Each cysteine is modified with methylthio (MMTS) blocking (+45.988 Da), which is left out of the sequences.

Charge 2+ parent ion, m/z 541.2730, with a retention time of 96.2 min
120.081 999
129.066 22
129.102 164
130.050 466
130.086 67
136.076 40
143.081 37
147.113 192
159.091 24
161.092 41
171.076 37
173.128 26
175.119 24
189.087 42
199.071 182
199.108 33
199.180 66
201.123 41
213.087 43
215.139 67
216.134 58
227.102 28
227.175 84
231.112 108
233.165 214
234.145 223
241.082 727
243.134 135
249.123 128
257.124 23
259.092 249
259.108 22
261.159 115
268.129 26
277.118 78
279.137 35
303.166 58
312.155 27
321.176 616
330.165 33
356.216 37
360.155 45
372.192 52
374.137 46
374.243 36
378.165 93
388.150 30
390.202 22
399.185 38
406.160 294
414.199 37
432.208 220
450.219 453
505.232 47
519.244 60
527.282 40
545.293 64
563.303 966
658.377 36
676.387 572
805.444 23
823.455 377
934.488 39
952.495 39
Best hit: (ac)-SEFILESSK [very strong]
Mods: acetylation on the N-terminus; Molecular formula: C48H76N10O18; Monoisotopic mass: 1080.5339 Da; Precursor error: -2.3 ppm; Share of listed intensity explained: 89%; Backbone bonds with an ion: 8 of 8; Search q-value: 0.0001; Order not shown by the fragments: none
Marked peaks: {"imm(F)": 120.081, "y1-H2O": 129.102, "b1": 130.050, "y1-NH3": 130.086, "y1": 147.113, "int. IL-CO": 199.180, "int. LE-CO": 215.139, "y2-H2O": 216.134, "int. IL": 227.175, "int. FI-CO": 233.165, "y2": 234.145, "b2-H2O": 241.082, "int. LE": 243.134, "int. EF-CO": 249.123, "b2": 259.092, "int. EF-H2O": 259.108, "int. FI": 261.159, "int. EF": 277.118, "y3-H2O": 303.166, "int. LES-H2O": 312.155, "y3": 321.176, "int. LES": 330.165, "int. ILE": 356.216, "int. EFI-H2O": 372.192, "int. FIL": 374.243, "a3": 378.165, "b3-H2O": 388.150, "int. EFI": 390.202, "b3": 406.160, "y4-H2O": 432.208, "y4": 450.219, "b4": 519.244, "y5-H2O": 545.293, "y5": 563.303, "y6-H2O": 658.377, "y6": 676.387, "y7-H2O": 805.444, "y7": 823.455, "y8-H2O": 934.488, "y8": 952.495}

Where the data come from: Species: Marchantia polymorpha. The digest was prepared with trypsin. Data were collected with HCD fragmentation on Orbitrap Exploris 480.